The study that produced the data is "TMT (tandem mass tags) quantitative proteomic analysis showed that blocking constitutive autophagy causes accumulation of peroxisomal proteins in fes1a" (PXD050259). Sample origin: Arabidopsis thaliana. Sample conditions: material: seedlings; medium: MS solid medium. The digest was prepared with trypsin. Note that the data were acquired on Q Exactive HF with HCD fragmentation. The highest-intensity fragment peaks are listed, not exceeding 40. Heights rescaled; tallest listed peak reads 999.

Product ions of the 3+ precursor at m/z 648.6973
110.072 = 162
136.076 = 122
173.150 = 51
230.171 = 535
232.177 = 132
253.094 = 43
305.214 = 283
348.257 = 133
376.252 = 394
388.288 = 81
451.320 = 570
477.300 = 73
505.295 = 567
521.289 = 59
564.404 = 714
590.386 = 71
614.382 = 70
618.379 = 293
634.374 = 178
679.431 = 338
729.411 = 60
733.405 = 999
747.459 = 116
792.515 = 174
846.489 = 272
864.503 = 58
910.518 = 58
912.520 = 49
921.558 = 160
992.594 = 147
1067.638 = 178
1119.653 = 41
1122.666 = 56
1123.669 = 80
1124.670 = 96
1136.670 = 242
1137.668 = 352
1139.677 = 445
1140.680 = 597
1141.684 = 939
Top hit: (+304.21)-DTLIYPAHDYK(+304.21)
Confidence in the match: 90%
Modifications: a TMTpro tag on the N-terminus and a TMTpro tag on K11; Formula: C78[13C]14H140N16[15N]4O25; Precursor error: +2.6 ppm; Bond coverage: 7 of 10; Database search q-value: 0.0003
Annotated peaks: 451.320 y1, 614.382 y2, 729.411 y3, 521.289 b2, 634.374 b3, 747.459 b4, 910.518 b5, 110.072 immonium H, 136.076 immonium Y, 305.214 intact tag